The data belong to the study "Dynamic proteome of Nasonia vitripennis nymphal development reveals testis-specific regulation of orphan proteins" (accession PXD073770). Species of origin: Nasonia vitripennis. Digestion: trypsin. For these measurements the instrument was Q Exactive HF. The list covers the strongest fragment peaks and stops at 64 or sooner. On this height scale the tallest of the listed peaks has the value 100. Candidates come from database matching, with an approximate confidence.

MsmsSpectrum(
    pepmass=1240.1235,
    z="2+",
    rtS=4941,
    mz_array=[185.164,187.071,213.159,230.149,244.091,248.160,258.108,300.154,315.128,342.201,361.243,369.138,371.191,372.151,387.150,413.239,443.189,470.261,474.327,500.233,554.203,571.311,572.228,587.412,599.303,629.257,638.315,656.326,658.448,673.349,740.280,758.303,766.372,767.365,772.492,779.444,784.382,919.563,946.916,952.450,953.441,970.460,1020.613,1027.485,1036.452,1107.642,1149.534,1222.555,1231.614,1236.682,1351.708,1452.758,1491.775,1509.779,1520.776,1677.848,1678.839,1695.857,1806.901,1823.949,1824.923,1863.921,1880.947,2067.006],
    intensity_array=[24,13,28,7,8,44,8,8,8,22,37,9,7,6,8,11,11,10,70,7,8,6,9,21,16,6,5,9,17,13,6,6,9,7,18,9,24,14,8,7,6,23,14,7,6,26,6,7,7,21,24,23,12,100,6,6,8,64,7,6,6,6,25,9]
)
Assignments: a2 185.164 | int. GE 187.071 | b2 213.159 | y2-H2O 230.149 | int. GEG 244.091 | y2 248.160 | int. EAG 258.108 | int. VEA 300.154 | int. EGQ 315.128 | b3 342.201 | y3 361.243 | int. GEGQ 372.151 | int. EAGE 387.150 | b4 413.239 | b5 470.261 | y4 474.327 | a6 571.311 | y5 587.412 | b6 599.303 | b7-H2O 638.315 | b7 656.326 | y6 658.448 | b8-H2O 766.372 | b8-NH3 767.365 | y7 772.492 | b8 784.382 | y8 919.563 | b9-H2O 952.450 | b9-NH3 953.441 | b9 970.460 | y9 1020.613 | b10 1027.485 | y10 1107.642 | precursor-NH3++ 1231.614 | y11 1236.682 | y12 1351.708 | y13 1452.758 | y14-H2O 1491.775 | y14 1509.779 | y15-H2O 1677.848 | y15-NH3 1678.839 | y15 1695.857 | y16-NH3 1806.901 | y17-NH3 1863.921 | y17 1880.947 | y19 2067.006
Candidate sequences:
* LVEAGEGQWGTDESTFNAILITK	very high
Theoretical neutral mass: 2478.2278 Da
Cleavages seen: 20 of 22
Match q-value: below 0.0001
From protein: Annexin (100113566, A0A7M7ITC4)
Residues: 186-208
Neutral mass: 2478.232 Da
Stretches of unproven order: L1-V2, T22-K23